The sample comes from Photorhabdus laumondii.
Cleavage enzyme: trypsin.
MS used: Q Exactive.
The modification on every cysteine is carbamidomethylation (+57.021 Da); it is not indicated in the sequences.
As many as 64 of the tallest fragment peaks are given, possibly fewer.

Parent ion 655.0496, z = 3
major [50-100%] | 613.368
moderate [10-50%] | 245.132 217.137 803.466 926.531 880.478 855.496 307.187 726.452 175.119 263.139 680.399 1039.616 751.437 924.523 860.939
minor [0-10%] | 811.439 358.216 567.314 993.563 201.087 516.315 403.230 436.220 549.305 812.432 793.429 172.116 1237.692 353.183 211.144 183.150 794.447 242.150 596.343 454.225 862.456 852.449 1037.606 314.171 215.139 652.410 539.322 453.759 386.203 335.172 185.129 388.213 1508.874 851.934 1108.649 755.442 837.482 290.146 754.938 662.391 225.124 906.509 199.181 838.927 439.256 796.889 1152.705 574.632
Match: MLIPPGTTLLAEIPLLDR
Confidence: firm, 99%
Modified residues: none
Elemental formula: C90H155N21O25S
Precursor error: +2.3 ppm
Cleavages seen: 13 of 17
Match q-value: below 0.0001
Protein's organism: Photorhabdus laumondii
Precursor neutral mass: 1962.127 Da
Identified fragments: 175.119 [y1], 290.146 [y2], 403.230 [y3], 516.315 [y4], 613.368 [y5], 307.187 [y5²⁺], 726.452 [y6], 855.496 [y7], 926.531 [y8], 1039.616 [y9], 1152.705 [y10], 1508.874 [y14], 754.938 [y14²⁺], 803.466 [y15²⁺], 245.132 [b2], 358.216 [b3], 811.439 [b8], 924.523 [b9], 1037.606 [b10], 1108.649 [b11], 1237.692 [b12], 386.203 [y3-NH3], 596.343 [y5-NH3], 837.482 [y7-H2O], 793.429 [b8-H2O], 906.509 [b9-H2O], 217.137 [a2], 183.150 [internal-IP-CO], 185.129 [internal-LA], 201.087 [internal-AE], 211.144 [internal-IP], 215.139 [internal-TL], 314.171 [internal-LAE], 353.183 [internal-PPGT], 439.256 [internal-PLLD], 454.225 [internal-PPGTT], 567.314 [internal-PPGTTL], 755.442 [y14²⁺ 13C], 812.432 [b8 13C]